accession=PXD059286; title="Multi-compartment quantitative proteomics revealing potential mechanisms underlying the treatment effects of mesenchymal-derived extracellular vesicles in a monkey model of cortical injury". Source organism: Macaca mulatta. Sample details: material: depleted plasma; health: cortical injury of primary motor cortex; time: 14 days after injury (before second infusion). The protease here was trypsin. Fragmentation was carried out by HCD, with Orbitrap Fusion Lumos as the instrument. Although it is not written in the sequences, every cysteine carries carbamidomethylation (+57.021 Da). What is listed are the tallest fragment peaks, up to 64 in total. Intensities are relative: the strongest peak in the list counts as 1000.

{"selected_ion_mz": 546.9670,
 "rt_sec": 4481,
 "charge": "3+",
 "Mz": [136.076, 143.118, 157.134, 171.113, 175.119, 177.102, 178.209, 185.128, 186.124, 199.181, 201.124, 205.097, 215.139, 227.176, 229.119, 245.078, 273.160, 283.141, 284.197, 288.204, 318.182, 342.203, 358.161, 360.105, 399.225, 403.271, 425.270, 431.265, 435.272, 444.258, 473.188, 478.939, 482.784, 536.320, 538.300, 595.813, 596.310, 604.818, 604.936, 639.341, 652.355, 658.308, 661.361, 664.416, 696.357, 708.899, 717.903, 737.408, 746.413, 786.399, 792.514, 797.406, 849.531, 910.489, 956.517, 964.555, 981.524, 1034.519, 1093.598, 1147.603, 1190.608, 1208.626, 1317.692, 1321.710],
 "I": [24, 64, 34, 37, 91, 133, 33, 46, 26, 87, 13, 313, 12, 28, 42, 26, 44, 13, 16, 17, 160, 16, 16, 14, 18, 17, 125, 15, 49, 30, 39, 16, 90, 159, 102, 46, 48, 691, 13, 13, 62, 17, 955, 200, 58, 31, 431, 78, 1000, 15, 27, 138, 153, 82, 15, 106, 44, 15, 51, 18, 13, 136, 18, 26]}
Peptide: FGLLDEDGKKTFLR - 99%
PTMs: none
Molecular formula: C75H119N19O22
Calculated mass: 1637.8777 Da
Mass error: +0.9 ppm
Intensity explained: 89%
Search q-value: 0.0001
Precursor neutral mass: 1637.879 Da
Residues whose order the peaks leave open: none
Fragment assignments: 143.118 -> GL-CO internal, 171.113 -> GL internal, 175.119 -> y1+, 177.102 -> a2+, 186.124 -> GK internal, 199.181 -> LL-CO internal, 201.124 -> LD-CO internal, 205.097 -> b2+, 227.176 -> LL internal, 229.119 -> LD internal, 245.078 -> DE internal, 284.197 -> GLL internal, 288.204 -> y2+, 318.182 -> b3+, 342.203 -> LLD internal, 358.161 -> LDE internal, 360.105 -> DED internal, 399.225 -> GLLD internal, 403.271 -> a4+, 425.270 -> y7++, 431.265 -> b4+, 435.272 -> y3+, 473.188 -> LDED internal, 478.939 -> y12+++, 482.784 -> y8++, 536.320 -> y4+, 538.300 -> y9-H2O++, 595.813 -> y10-H2O++, 596.310 -> y10-NH3++, 604.818 -> y10++, 652.355 -> y11-H2O++, 661.361 -> y11++, 664.416 -> y5+, 708.899 -> y12-H2O++, 717.903 -> y12++, 737.408 -> y13-H2O++, 746.413 -> y13++, 792.514 -> y6+, 849.531 -> y7+, 964.555 -> y8+, 1093.598 -> y9+, 1190.608 -> y10-H2O+, 1208.626 -> y10+, 1321.710 -> y11+